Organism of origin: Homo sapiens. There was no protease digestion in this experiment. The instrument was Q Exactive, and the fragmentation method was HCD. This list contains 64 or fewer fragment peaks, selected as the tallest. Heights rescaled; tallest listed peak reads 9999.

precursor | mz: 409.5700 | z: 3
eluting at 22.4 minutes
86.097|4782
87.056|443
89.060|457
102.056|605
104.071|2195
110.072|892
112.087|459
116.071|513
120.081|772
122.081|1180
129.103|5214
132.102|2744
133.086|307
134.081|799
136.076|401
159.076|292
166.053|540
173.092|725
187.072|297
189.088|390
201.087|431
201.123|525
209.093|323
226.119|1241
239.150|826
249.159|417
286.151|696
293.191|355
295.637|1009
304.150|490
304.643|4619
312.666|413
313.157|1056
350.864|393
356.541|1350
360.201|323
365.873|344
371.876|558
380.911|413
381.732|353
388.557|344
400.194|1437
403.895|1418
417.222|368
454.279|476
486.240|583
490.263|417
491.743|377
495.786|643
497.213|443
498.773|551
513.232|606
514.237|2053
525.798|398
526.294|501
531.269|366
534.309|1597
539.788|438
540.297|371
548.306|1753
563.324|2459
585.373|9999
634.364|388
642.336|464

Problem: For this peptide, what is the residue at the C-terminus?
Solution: L/I (leucine or isoleucine).

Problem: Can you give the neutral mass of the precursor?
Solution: M = (m/z − 1.00728) × 3 = 1225.688 Da.

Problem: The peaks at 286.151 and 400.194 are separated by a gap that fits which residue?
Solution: Subtraction gives 114.043, which matches the residue mass of asparagine (N) (114.043).

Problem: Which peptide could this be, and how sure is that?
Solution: {"RENNKPRTVL": 0.99}

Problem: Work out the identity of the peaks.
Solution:
* 132.102 = y1
* 585.373 = y5
* 293.191 = y5^2
* 286.151 = b2
* 400.194 = b3
* 514.237 = b4
* 642.336 = b5
* 498.773 = b8^2
* 548.306 = b9^2
* 497.213 = b4-NH3
* 312.666 = b5-H2O^2
* 313.157 = b5-NH3^2
* 490.263 = b8-NH3^2
* 539.788 = b9-NH3^2
* 486.240 = a4
* 403.895 = prec-NH3^3
* 201.123 = int. TV
* 454.279 = int. PRTV
* 86.097 = imm L/I
* 87.056 = imm N
* 102.056 = imm E
* 112.087 = imm R-NH3

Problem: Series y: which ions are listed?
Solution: y1 and y5.

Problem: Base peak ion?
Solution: m/z 585.373 is y5: the last 5 residues (PRTVL), charge 1+.